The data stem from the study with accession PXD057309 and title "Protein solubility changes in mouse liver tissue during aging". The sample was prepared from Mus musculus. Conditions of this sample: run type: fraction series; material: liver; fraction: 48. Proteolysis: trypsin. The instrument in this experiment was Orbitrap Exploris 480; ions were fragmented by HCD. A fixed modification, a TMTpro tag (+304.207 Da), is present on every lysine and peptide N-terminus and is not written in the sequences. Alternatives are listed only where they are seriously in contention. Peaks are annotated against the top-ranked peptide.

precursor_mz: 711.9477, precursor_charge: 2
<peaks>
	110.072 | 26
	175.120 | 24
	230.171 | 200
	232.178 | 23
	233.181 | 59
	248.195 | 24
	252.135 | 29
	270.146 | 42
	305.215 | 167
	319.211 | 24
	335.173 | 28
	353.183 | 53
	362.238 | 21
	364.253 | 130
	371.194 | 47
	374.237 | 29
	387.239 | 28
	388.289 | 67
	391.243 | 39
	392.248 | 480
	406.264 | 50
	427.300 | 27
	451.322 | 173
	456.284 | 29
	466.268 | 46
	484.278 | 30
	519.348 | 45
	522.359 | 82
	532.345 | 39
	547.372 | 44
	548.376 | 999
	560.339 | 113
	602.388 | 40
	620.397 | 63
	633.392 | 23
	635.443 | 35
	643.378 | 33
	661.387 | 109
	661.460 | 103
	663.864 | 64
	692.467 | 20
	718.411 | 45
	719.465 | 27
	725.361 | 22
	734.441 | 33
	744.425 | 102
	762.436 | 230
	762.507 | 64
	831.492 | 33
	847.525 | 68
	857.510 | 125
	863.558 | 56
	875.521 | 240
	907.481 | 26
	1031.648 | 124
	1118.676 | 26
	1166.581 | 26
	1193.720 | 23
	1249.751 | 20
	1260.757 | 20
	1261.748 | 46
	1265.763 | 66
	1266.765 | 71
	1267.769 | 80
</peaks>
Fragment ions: 252.135 -> internal PAT-18, 270.146 -> internal PAT, 305.215 -> cleaved tag, 364.253 -> a1, 371.194 -> internal PATT, 392.248 -> b1, 451.322 -> y1, 484.278 -> internal PATTL, 532.345 -> a3, 548.376 -> y2, 560.339 -> b3, 633.392 -> a4, 643.378 -> b4-18, 661.387 -> b4, 661.460 -> y3, 734.441 -> a5, 744.425 -> b5-18, 762.436 -> b5, 762.507 -> y4, 847.525 -> a6, 857.510 -> b6-18, 863.558 -> y5, 875.521 -> b6, 1031.648 -> y7
Assignment: SPATTLPK [0.99]
PTMs: only the fixed ones
Elemental formula: C52[13C]14H113N11[15N]4O18
Calculated monoisotopic mass: 1421.8739 Da
Mass error: +4.9 ppm
Intensity explained: 67%
Neutral mass: 1421.881 Da
Stretches of unproven order: P2-A3